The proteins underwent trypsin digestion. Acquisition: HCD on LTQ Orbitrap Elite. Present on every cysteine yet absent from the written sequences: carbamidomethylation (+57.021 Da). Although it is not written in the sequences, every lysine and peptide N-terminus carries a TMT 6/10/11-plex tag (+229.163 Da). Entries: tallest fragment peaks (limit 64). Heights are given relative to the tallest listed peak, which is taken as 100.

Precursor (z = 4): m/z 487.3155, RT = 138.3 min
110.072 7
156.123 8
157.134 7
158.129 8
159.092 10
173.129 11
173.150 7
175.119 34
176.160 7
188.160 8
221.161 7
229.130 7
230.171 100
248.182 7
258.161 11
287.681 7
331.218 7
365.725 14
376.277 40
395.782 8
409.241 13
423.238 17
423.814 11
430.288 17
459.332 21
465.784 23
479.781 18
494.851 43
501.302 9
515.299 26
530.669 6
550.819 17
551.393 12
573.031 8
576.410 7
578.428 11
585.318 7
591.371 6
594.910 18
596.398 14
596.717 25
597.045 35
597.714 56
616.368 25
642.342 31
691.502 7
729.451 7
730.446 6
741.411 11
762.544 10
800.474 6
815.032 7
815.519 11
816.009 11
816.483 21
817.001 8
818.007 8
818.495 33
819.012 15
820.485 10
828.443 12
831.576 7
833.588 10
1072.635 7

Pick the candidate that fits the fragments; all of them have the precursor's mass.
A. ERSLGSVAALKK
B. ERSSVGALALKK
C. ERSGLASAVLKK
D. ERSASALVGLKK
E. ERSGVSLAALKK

E, sequence ERSGVSLAALKK.

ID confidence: 0.99
Assigned peaks:
intact tag: 230.171
y_5^2: 494.851
y_1: 376.277
b_4-NH3: 642.342
b_8^2: 515.299
y_4^2: 459.332
b_7^2: 479.781
y_7^2: 594.910
b_9^2: 550.819
b_6^2: 423.238
y_6^2: 551.393
b_6-NH3: 828.443
y_3^2: 423.814
b_2^2: 258.161
b_5-NH3: 741.411
a_1: 331.218
b_3-NH3: 585.318